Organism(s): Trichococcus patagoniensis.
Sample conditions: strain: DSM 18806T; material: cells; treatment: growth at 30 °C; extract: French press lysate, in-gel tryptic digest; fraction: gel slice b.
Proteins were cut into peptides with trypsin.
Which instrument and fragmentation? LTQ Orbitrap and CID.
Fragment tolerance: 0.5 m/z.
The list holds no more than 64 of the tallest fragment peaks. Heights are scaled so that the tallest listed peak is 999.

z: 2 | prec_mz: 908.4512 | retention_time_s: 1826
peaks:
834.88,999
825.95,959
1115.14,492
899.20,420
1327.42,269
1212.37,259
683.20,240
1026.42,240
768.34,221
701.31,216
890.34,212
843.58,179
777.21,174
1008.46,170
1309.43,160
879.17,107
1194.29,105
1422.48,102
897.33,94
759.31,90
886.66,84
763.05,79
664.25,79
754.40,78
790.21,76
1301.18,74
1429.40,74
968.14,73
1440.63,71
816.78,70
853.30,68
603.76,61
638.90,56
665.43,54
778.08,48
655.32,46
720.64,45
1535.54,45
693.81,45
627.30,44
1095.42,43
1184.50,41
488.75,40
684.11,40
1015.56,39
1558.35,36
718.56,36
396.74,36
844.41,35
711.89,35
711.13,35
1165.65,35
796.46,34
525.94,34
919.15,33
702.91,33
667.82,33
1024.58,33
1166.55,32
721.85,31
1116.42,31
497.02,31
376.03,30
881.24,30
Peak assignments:
376.03: y3
497.02: b4-H2O
683.20: b6-H2O
701.31: b6
768.34: b14-H2O++
777.21: b14++
790.21: y7
825.95: b15-H2O++
834.88: b15++ or y15-H2O++
843.58: y15++
879.17: b8-H2O
897.33: b8
899.20: precursor-H2O++
919.15: y8
1008.46: b9-H2O
1026.42: b9
1095.42: b10-H2O
1115.14: y10
1184.50: a11
1194.29: b11-H2O
1212.37: b11
1309.43: b12-H2O
1327.42: b12
1422.48: b13-H2O
1429.40: y13
1440.63: b13
1535.54: b14-H2O
Best match: EKEKGEPVESVDLLDE 99%
Calculated monoisotopic mass: 1814.8786 Da | Precursor error: +5.1 ppm | Explained intensity: 75% | Protein match: Protein RecA (recA, A0A2T5ILH1) | Position in protein: 341-356 | Order taken from the database: K2-E3, K4-E6, P7-V8, S10-V11, D15-E16